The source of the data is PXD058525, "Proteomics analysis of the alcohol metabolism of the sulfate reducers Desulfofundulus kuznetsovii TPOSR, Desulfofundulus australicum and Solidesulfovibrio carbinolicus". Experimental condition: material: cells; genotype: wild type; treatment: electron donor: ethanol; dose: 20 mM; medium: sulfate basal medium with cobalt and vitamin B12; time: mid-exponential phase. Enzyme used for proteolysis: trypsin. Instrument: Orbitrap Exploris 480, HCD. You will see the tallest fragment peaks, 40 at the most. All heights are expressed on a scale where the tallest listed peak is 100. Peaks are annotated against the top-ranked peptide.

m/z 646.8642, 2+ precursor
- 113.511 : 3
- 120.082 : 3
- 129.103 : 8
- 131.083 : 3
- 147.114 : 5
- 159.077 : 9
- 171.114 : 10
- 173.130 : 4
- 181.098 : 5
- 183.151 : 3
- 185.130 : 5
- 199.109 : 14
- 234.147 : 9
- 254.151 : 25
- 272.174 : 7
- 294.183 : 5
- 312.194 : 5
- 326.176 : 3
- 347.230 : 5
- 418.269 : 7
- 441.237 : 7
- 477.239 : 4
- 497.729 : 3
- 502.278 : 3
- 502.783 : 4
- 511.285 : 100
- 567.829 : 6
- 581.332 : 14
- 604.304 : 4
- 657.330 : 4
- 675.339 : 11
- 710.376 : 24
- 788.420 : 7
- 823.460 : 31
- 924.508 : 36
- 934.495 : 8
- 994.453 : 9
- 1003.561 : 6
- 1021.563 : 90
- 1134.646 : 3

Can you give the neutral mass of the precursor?
The calculation (m/z − 1.00728) × 2 returns 1291.714 Da.

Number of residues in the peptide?
Peptide length = 12 residues.

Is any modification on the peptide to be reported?
No, there is none to report.

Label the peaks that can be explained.
y1-H2O (129.103) | a2 (131.083) | y1 (147.114) | b2 (159.077) | internal PT-CO (171.114) | internal PT-H2O (181.098) | internal AL (185.130) | internal PT (199.109) | y2 (234.147) | b3-H2O (254.151) | internal LPT-H2O (294.183) | internal LPT (312.194) | y3 (347.230) | y4 (418.269) | internal PTIE (441.237) | internal IEYA (477.239) | y9-H2O++ (502.278) | y9-H2O++ M+1 (502.783) | y9++ (511.285) | y10++ (567.829) | y5 (581.332) | internal PTIEY (604.304) | internal PTIEYA (675.339) | y6 (710.376) | y7 (823.460) | y8 (924.508) | y9 (1021.563) | y10 (1134.646)

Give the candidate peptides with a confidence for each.
ASLPTIEYALSK
Assignment confidence: 99%

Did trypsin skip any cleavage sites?
No missed sites.

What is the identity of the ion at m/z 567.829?
m/z 567.829 = y10++; the last 10 residues (LPTIEYALSK), charge 2+.